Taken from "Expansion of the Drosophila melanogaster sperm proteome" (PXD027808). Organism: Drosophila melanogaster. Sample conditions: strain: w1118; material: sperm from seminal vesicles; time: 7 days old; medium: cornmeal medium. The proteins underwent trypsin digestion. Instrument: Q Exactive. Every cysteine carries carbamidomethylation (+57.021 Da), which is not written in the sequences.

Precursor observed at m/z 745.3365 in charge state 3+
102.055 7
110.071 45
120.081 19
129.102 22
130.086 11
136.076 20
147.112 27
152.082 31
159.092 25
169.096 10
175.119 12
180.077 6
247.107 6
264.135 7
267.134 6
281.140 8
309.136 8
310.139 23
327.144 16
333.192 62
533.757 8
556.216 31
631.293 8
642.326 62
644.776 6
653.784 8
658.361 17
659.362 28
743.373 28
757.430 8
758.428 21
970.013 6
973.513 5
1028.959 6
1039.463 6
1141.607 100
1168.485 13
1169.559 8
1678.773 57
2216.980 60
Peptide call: [Acetyl]-HFNDPGSELEHWTPPDWK, 85% or something unlisted, 15%
Mods: acetylation on the N-terminus
Error: +0.5 ppm
Matched intensity: 61%
Cleavages seen: 9 of 17
From protein: Trehalase (Trehl, A1ZAE9)
Residues: 80-97
Protein's organism: Drosophila melanogaster
Observed mass: 2232.988 Da
Peak annotations:
102.055 7 immonium E
110.071 45 immonium H
120.081 19 immonium F
129.102 22 y1-H2O+
130.086 11 y1-NH3+
136.076 20 ?
147.112 27 y1+
152.082 31 a1+
159.092 25 immonium W
169.096 10 ?
175.119 12 ?
180.077 6 b1+
247.107 6 ?
264.135 7 y4-H2O++
267.134 6 ?
281.140 8 ?
309.136 8 b2-H2O+
310.139 23 int PPD
327.144 16 b2+
333.192 62 y2+
533.757 8 y8++
556.216 31 b4+
631.293 8 ?
642.326 62 y5+
644.776 6 b11-NH3++
653.784 8 ?
658.361 17 ?
659.362 28 ?
743.373 28 y6+
757.430 8 ?
758.428 21 ?
970.013 6 ?
973.513 5 ?
1028.959 6 ?
1039.463 6 b9+
1141.607 100 ?
1168.485 13 b10+
1169.559 8 ?
1678.773 57 y14+
2216.980 60 ?